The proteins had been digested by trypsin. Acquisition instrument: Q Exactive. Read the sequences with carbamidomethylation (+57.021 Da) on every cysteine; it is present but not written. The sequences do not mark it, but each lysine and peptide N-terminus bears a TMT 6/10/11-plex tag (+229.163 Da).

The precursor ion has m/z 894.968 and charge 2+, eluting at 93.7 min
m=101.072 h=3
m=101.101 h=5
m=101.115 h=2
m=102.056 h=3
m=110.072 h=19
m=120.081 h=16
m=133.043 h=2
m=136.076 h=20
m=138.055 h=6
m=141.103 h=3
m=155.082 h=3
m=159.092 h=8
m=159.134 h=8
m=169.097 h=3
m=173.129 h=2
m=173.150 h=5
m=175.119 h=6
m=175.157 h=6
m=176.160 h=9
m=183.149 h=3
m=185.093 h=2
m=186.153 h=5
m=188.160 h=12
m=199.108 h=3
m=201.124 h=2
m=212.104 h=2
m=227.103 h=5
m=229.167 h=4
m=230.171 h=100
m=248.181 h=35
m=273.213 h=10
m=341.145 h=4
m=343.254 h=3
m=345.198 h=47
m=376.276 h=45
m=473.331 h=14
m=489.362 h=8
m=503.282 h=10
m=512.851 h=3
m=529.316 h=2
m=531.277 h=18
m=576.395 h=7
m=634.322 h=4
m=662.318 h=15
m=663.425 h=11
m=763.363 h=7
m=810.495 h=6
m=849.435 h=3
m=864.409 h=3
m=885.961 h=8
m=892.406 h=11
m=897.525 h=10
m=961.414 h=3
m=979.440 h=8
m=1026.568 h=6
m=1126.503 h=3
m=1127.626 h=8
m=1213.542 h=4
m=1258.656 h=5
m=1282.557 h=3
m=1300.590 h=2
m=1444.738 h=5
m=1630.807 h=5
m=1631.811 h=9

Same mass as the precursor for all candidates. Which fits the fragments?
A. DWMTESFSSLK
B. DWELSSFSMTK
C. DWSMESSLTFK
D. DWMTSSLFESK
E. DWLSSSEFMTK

DWMTESFSSLK, choice A. Matched ions (b and y): 18 for A, 5 for B, 5 for C, 9 for D and 5 for E.

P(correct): 0.99
Fragment assignments:
* 102.056 = imm(E)
* 120.081 = imm(F)
* 159.092 = imm(W)
* 173.129 = internal SL-CO
* 201.124 = internal SL
* 230.171 = cleaved tag
* 345.198 = b1
* 376.276 = y1
* 489.362 = y2
* 503.282 = a2
* 531.277 = b2
* 576.395 = y3
* 634.322 = a3
* 662.318 = b3
* 663.425 = y4
* 763.363 = b4
* 810.495 = y5
* 864.409 = a5
* 885.961 = parent-H2O++
* 892.406 = b5
* 897.525 = y6
* 979.440 = b6
* 1026.568 = y7
* 1126.503 = b7
* 1127.626 = y8
* 1213.542 = b8
* 1258.656 = y9
* 1282.557 = b9-H2O
* 1444.738 = y10